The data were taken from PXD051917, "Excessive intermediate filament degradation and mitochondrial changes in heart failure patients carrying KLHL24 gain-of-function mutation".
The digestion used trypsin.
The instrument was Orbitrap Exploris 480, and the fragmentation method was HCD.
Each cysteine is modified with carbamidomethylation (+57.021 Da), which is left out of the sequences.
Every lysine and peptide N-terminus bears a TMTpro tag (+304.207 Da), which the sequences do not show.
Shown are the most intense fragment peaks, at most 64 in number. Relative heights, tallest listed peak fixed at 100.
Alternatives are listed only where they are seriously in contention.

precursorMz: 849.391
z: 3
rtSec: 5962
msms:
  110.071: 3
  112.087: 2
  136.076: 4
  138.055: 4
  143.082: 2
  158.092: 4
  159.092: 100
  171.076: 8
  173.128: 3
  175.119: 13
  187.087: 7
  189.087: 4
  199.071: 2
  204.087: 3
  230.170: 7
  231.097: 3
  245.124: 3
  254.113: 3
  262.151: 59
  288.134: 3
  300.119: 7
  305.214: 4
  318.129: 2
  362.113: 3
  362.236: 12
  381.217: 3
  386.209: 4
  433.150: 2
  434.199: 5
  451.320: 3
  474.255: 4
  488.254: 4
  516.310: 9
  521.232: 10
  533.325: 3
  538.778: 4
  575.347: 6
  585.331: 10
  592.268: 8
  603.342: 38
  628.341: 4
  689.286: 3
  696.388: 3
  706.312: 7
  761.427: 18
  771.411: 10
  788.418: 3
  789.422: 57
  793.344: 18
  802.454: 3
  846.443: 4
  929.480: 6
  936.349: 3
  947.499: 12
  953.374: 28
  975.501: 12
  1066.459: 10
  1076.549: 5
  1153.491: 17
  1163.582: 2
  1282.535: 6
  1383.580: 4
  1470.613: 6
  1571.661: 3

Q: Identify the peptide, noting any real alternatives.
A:
#1 GPGSWWTSTESLCSNASGDSR (99%)

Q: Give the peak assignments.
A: 112.087 -> Imm-R-NH3, 158.092 -> y1-NH3, 159.092 -> Imm-W, 171.076 -> int(TS-H2O), 175.119 -> y1, 189.087 -> int(TS), 231.097 -> int(TE), 245.124 -> y2-NH3, 262.151 -> y2, 288.134 -> int(WT), 300.119 -> int(STE-H2O), 305.214 -> tag ion, 318.129 -> int(STE), 362.113 -> int(CSN), 362.236 -> b1, 433.150 -> int(CSNA), 434.199 -> y4, 516.310 -> b3, 521.232 -> y5, 575.347 -> a4, 585.331 -> b4-H2O, 592.268 -> y6, 603.342 -> b4, 689.286 -> y7-NH3, 706.312 -> y7, 761.427 -> a5, 771.411 -> b5-H2O, 789.422 -> b5, 793.344 -> y8, 936.349 -> y9-NH3, 953.374 -> y9, 975.501 -> b6, 1066.459 -> y10, 1076.549 -> b7, 1153.491 -> y11, 1163.582 -> b8, 1282.535 -> y12, 1383.580 -> y13, 1470.613 -> y14, 1571.661 -> y15

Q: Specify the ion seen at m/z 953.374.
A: mz=953.374; ion=y9; description=the last 9 residues (CSNASGDSR), charge 1+

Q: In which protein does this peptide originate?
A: KN motif and ankyrin repeat domain-containing protein 2 (KANK2, Q63ZY3), residues 76 to 96.